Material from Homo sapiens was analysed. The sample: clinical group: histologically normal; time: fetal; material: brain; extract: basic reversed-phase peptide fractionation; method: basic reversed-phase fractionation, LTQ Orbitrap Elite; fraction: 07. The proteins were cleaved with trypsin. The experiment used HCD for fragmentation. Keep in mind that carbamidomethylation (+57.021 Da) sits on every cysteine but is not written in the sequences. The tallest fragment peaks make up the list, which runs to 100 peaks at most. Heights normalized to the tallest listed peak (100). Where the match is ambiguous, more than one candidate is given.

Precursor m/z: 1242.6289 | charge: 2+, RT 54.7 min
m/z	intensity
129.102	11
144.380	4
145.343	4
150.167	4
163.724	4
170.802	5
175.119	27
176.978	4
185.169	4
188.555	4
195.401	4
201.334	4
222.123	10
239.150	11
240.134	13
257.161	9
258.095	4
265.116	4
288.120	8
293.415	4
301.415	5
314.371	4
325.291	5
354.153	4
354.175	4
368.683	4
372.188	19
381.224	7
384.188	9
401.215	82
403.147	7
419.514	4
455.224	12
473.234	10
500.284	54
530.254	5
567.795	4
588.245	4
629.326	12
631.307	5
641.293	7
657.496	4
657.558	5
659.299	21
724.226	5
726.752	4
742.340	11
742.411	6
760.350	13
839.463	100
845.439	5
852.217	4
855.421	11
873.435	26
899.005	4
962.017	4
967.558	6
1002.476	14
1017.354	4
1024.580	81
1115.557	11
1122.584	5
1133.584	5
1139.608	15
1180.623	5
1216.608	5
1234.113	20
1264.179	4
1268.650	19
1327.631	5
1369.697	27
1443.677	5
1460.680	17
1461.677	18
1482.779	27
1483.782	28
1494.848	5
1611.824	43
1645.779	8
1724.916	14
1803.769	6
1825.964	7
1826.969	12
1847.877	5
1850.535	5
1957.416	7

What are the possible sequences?
  KQDTGETIELTEDGKPLEVPER, near certain

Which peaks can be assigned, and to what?
- y7, 839.463
- y3, 401.215
- y9, 1024.580
- y4, 500.284
- y14, 1611.824
- y13 13C, 1483.782
- y1, 175.119
- y13, 1482.779
- y12, 1369.697
- b8, 873.435
- b6, 659.299
- precursor-NH3²⁺, 1234.113
- b3, 372.188
- y11, 1268.650
- b13 13C, 1461.677
- b13, 1460.680
- y10, 1139.608
- y15, 1724.916
- b9, 1002.476
- b2-NH3, 240.134
- b7, 760.350
- y16 13C, 1826.969
- y5, 629.326
- b4-H2O, 455.224
- b2-H2O, 239.150
- b10, 1115.557
- b8-H2O, 855.421
- b7-H2O, 742.340
- b4, 473.234
- y3-NH3, 384.188
- b2, 257.161
- int(TGE), 288.120
- b15, 1645.779
- y16, 1825.964
- b6-H2O, 641.293
- int(DTGE), 403.147
- y6, 742.411
- y8, 967.558
- a8, 845.439
- y10-NH3, 1122.584
- b5, 530.254
- b12-H2O, 1327.631
- a6, 631.307
- b11, 1216.608
- b3-H2O, 354.175

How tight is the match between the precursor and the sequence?
Calculation gives m/z 1242.6268, hence an error of +1.7 ppm.

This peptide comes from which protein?
Vesicular glutamate transporter 2 (SLC17A6, Q9P2U8), residues 34 to 55.